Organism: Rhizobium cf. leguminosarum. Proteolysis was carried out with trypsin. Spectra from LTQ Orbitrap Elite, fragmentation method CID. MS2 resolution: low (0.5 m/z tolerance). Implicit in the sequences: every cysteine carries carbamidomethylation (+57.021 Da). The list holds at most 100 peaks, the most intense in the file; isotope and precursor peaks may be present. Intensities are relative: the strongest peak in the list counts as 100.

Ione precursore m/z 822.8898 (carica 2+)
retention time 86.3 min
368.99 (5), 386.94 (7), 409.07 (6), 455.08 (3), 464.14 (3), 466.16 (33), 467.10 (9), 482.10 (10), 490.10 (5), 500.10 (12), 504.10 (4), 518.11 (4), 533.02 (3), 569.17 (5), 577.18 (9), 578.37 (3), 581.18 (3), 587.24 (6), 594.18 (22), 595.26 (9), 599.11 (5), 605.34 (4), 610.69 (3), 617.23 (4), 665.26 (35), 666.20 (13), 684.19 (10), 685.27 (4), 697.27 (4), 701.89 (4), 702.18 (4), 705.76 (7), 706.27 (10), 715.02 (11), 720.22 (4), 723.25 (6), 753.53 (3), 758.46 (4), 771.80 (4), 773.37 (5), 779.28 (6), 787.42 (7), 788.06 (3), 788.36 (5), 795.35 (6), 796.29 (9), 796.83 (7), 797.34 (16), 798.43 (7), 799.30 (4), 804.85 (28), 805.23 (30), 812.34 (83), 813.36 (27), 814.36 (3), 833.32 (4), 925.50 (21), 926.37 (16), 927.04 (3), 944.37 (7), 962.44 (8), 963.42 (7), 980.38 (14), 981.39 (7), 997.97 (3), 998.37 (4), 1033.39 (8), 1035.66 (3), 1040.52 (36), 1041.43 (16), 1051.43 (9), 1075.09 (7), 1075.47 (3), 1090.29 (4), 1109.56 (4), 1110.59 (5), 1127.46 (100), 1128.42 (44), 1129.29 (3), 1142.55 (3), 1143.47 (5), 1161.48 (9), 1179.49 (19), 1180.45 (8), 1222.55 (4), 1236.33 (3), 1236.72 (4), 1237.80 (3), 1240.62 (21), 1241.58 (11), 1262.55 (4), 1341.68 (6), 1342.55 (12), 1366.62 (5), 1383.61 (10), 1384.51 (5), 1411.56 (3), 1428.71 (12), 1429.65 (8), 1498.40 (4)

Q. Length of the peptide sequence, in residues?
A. 15 residues.

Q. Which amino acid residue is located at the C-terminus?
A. Lysine [K].

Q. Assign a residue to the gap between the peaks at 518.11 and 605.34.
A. It works out to 87.23, which fits serine (S) (residue mass 87.03).

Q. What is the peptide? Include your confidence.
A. SESTLSDIFAQGFDK (prob. 99%)

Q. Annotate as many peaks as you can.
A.
y10 1127.46
y7 812.34
y10 M+1 1128.42
y9 1040.52
y6 665.26
y4 466.16
y7 M+1 813.36
y5 594.18
y8 925.50
y11 1240.62
b11 1179.49
y8 M+1 926.37
y9 M+1 1041.43
b9 980.38
y6 M+1 666.20
b5-H2O 500.10
y13 1428.71
y11 M+1 1241.58
y13^2+ 715.02
b13 1383.61
y4 M+1 467.10
a6 or y5-NH3 577.18
y5 M+1 595.26
b10 1051.43
b11-H2O 1161.48
b10-H2O 1033.39
y13 M+1 1429.65
b9-H2O 962.44
b11 M+1 1180.45
b9 M+1 981.39
y14^2+ 779.28
y3 409.07
y7-NH3 795.35
y12 1341.68
b6-H2O 587.24
a5 490.10
b13 M+1 1384.51
b13-NH3 1366.62
b5 518.11
y10-H2O 1109.56
b6 605.34
b7-H2O 702.18
b8 833.32
b7 720.22
y11-H2O 1222.55

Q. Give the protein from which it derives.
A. Uncharacterized protein (EHI47_31760, A0A444HM14, Rhizobium leguminosarum), residues 76 to 90; it is shared, with other genes numbering 2.